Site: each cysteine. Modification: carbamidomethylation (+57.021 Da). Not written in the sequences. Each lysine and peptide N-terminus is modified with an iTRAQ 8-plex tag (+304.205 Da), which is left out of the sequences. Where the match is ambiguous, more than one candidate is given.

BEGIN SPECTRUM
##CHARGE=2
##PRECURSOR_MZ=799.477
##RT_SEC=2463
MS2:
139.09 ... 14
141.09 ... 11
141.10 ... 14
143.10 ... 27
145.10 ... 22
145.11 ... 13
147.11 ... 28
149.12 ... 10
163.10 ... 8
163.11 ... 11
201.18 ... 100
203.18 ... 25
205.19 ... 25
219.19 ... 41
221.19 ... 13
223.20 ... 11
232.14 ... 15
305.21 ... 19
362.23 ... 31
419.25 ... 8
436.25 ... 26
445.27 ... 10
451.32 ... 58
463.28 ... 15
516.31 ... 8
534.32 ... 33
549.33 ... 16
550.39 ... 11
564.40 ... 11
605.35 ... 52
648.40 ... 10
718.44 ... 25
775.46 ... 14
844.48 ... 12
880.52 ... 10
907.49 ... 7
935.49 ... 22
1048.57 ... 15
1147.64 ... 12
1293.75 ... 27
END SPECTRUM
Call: GTAALGCLVK
Conf.: 0.99
PTMs: only the fixed ones
Molecular formula: C56[13C]14H124N18[15N]2O19S
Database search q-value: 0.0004
Observed mass: 1596.939 Da
Residues whose order the peaks leave open: none
Peaks accounted for: tag ion 305.21; b1+ 362.23; b2-H2O+ 445.27; y1+ 451.32; b2+ 463.28; b3-H2O+ 516.31; b3+ 534.32; y2+ 550.39; b4+ 605.35; b5+ 718.44; b6+ 775.46; y5+ 880.52; a7+ 907.49; b7+ 935.49; b8+ 1048.57; b9+ 1147.64

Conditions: Origin (species): Homo sapiens. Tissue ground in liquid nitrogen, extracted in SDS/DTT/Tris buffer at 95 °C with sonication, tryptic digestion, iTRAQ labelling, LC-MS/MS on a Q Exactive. Protease for the digest: trypsin. MS used: Q Exactive.